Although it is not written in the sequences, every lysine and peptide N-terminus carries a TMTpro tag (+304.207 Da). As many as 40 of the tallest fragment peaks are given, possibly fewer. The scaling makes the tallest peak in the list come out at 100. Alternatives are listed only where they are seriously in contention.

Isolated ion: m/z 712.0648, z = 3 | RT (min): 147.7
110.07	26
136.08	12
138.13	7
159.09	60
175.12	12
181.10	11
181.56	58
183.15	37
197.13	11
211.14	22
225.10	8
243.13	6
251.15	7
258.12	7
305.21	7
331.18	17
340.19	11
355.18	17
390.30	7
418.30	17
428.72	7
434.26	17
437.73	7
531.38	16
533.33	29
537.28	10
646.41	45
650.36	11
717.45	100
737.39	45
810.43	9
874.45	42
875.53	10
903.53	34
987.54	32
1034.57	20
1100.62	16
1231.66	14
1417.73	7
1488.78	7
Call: EVLAWMILHSLYQAR
Estimated confidence: 99%
Runners-up: nothing close
Molecular formula: C93[13C]7H157N23[15N]2O24S; Precursor error: -0.2 ppm; Bond coverage: 12 of 14; Protein's organism: Homo sapiens; Order not fixed by the main ion series: Y12-A14
Peaks accounted for: b4 (717.45), imm W (159.09), b3 (646.41), y6 (737.39), y7 (874.45), b5 (903.53), y8 (987.54), b2 (533.33), imm H (110.07), b6 (1034.57), b1 (434.26), y9 (1100.62), y10 (1231.66), y1 (175.12), imm Y (136.08), y5 (650.36), a5 (875.53), y4 (537.28), internal HS (225.10), y12 (1488.78), internal LH (251.15), y7++ (437.73), y11 (1417.73), whole tag (305.21), y7-H2O++ (428.72), internal AW (258.12)

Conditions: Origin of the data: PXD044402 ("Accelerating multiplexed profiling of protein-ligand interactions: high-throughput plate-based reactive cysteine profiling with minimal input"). The biological material was derived from Homo sapiens. Conditions of this sample: strain: HEK293T; material: cell lysate; extract: DBIA-labelled cysteine peptides, streptavidin enrichment. The proteins had been digested by trypsin. Instrument = Orbitrap Eclipse; fragmentation = HCD.